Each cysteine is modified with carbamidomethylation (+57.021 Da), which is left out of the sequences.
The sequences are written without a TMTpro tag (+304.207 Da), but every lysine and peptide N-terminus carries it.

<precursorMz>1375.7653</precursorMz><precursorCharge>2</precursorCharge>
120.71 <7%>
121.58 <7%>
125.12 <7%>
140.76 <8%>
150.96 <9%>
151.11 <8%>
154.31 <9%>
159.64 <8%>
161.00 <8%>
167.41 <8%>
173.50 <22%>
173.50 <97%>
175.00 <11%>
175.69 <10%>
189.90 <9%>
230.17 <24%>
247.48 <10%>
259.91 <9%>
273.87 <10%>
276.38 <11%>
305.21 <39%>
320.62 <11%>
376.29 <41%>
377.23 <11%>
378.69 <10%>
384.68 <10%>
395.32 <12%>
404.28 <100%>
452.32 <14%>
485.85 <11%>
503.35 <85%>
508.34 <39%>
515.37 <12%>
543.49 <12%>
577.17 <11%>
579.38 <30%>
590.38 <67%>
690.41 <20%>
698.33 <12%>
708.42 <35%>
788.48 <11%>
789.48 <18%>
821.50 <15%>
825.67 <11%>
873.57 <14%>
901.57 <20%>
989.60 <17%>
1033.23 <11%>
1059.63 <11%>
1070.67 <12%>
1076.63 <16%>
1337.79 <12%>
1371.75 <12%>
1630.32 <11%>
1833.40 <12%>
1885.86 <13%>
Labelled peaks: 508.34 is y(2) +GK | 579.38 is y(3) +A | 708.42 is y(4) +E | 821.50 is y(5) +I | 404.28 is b(1) +V | 503.35 is b(2) +V | 590.38 is b(3) +S | 788.48 is b(5) +PT | 901.57 is b(6) +I | 690.41 is y(4)-H2O | 376.29 is a(1) | 873.57 is a(6) | 305.21 is tag ion
What it could be:
1) VVSPTISSPVCQEQLIEAGK [probable, 90%]
PTMs: only the fixed ones; Calculated mass: 2749.5181 Da; Mass error: -0.8 ppm; Explained intensity: 47%; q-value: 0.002; Source protein: Talin 2 (Tln2, D3ZA84); Residues: 727-746; Organism: Rattus norvegicus; Neutral mass: 2749.516 Da

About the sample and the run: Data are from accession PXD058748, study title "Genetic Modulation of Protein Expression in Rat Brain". Species sampled: Rattus norvegicus. The protease used was trypsin. Tandem mass spectra were obtained on Orbitrap Fusion by means of HCD fragmentation.